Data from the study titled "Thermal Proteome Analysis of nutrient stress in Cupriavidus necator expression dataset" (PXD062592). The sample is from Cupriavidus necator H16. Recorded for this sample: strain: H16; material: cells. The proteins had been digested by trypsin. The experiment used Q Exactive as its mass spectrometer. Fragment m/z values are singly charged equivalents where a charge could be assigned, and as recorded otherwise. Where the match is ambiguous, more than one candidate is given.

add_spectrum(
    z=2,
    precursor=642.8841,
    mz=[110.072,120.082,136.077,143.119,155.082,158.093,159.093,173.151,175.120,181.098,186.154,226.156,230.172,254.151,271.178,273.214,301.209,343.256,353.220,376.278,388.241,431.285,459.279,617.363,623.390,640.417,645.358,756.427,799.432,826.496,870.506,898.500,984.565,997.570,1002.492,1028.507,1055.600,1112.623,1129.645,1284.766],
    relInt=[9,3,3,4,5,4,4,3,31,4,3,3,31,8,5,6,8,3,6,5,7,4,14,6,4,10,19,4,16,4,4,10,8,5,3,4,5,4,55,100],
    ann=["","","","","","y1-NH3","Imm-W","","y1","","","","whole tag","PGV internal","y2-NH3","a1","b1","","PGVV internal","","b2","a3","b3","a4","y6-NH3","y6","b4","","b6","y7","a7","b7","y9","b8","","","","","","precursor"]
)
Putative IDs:
  [TMT6plex]-ASAWPGVVIR (0.99)
Monoisotopic mass: 1283.7553 Da; Share of listed intensity explained: 73%; Species: Cupriavidus necator; Observed mass: 1283.754 Da; Order taken from the database: P5-G6